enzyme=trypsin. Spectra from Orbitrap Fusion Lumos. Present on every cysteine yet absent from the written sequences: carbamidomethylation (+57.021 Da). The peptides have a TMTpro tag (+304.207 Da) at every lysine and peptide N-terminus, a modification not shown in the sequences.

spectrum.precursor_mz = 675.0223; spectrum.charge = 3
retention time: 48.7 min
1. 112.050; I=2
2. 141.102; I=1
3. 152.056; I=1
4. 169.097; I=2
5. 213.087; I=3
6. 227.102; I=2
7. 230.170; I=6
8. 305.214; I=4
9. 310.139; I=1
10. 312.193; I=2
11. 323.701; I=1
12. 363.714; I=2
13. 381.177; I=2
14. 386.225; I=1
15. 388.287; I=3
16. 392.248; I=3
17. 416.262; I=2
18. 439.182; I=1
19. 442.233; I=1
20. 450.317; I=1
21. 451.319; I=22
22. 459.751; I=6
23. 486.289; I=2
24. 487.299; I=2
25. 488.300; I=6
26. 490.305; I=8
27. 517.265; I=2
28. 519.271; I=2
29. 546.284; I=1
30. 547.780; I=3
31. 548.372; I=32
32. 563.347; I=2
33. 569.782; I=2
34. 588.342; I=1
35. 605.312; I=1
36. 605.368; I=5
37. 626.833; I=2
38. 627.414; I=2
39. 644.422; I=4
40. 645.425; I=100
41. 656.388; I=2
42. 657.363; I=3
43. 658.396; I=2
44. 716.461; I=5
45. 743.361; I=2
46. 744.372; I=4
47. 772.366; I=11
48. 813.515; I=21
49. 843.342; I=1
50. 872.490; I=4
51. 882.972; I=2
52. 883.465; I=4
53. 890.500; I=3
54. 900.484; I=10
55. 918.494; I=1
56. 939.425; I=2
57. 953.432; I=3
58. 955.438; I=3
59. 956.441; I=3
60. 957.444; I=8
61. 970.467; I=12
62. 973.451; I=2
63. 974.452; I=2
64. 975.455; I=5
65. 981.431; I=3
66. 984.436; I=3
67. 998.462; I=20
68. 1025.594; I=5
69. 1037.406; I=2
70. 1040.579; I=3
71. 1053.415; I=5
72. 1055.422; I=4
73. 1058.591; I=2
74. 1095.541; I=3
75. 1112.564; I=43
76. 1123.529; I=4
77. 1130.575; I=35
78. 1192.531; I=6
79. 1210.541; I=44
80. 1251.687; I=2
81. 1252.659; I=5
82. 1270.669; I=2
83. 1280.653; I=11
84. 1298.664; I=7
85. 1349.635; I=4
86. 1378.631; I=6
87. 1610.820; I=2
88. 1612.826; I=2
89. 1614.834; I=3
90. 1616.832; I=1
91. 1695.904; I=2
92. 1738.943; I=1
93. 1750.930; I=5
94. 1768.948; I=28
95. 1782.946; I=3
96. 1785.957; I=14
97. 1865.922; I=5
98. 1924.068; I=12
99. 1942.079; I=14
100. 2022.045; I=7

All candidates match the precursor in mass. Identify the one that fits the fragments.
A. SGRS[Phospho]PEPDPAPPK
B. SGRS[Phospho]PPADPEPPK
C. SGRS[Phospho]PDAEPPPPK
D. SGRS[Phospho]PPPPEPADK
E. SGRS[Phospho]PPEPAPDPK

SGRS[Phospho]PEPDPAPPK (A). The number of matched b and y ions is 13 for A, 8 for B, 9 for C, 5 for D and 6 for E.

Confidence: 0.99
Ion assignments:
| m/z | ion |
|---|---|
| 451.319 | y1+ +K |
| 548.372 | y2+ +P |
| 645.425 | y3+ +P |
| 716.461 | y4+ +A |
| 813.515 | y5+ +P |
| 1025.594 | y7+ +PD |
| 1251.687 | y9+ +PE |
| 392.248 | b1+ +S |
| 605.368 | b3+ +GR |
| 772.366 | b4+ +S[Phospho] |
| 998.462 | b6+ +PE |
| 1210.541 | b8+ +PD |
| 1378.631 | b10+ +PA |
| 627.414 | y3-H2O+ |
| 588.342 | b3-NH3+ |
| 386.225 | b5-H3PO4++ |
| 900.484 | b6-H3PO4+ |
| 981.431 | b6-NH3+ |
| 1112.564 | b8-H3PO4+ |
| 1192.531 | b8-H2O+ |
| 605.312 | b9-H3PO4++ |
| 1280.653 | b10-H3PO4+ |
| 744.372 | a4+ |
| 970.467 | a6+ |
| 141.102 | int PA-CO |
| 169.097 | int PA |
| 213.087 | int PD |
| 227.102 | int PE |
| 310.139 | int PDP |
| 381.177 | int PDPA |
| 439.182 | int PEPD |
| 305.214 | intact tag |